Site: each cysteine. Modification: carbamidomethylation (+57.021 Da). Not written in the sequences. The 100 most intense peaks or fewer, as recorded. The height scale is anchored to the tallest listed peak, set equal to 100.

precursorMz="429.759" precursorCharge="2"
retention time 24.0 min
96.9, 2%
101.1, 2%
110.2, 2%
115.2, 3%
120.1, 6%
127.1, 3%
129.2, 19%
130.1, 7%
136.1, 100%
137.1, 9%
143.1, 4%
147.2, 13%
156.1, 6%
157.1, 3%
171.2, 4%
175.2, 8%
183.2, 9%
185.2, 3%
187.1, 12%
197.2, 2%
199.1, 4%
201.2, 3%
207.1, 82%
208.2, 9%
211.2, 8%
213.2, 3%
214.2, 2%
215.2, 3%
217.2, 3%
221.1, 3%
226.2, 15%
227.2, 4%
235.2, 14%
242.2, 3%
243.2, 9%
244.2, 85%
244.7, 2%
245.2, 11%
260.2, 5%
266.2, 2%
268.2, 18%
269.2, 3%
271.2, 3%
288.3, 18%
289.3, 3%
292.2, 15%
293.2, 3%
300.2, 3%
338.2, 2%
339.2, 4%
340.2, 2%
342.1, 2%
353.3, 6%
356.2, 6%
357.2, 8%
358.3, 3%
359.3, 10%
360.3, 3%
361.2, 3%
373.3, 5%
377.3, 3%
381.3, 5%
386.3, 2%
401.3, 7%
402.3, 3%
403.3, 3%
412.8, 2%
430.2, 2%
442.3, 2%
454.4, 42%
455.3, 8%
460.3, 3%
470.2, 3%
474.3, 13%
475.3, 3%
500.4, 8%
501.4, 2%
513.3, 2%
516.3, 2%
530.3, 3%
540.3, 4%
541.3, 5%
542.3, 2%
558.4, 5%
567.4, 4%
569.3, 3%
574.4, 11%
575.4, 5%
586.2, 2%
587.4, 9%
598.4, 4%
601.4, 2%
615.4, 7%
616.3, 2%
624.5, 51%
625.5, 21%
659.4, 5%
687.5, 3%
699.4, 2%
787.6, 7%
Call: AYGLPLPK 0.99
Modifications: none
Chemical formula: C42H67N9O10
Calculated mass: 857.5011 Da
Intensity explained: 59%
Backbone bonds with an ion: 7 of 7
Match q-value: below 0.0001
Protein: 4-hydroxybutyrate--CoA ligase [ADP-forming] (Nmar_0206, A9A1Y1)
Species: Nitrosopumilus maritimus
Measured neutral mass: 857.503 Da
Peak identities: y(1)-H2O (129.2) | imm. Y (136.1) | y(1) (147.2) | a(2) (207.1) | b(2)-H2O (217.2) | y(2)-H2O (226.2) | b(2) (235.2) | y(2) (244.2) | b(3) (292.2) | y(3)-H2O (339.2) | y(3) (357.2) | y(3)+i (358.3) | y(4) (454.4) | y(4)+i (455.3) | a(5) (474.3) | y(5) (567.4) | a(6) (587.4) | b(6) (615.4) | b(6)+i (616.3) | y(6) (624.5) | y(6)+i (625.5) | y(7) (787.6)

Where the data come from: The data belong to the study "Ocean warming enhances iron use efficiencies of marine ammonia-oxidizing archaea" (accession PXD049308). Organism: Nitrosopumilus maritimus SCM1. Recorded for this sample: strain: SCM1; material: whole cells; medium: trace metal clean medium with 1 mM ammonia. enzyme=trypsin. Mass spectrometer used: Orbitrap Fusion. The fragment scans are low resolution (about ±0.5 m/z).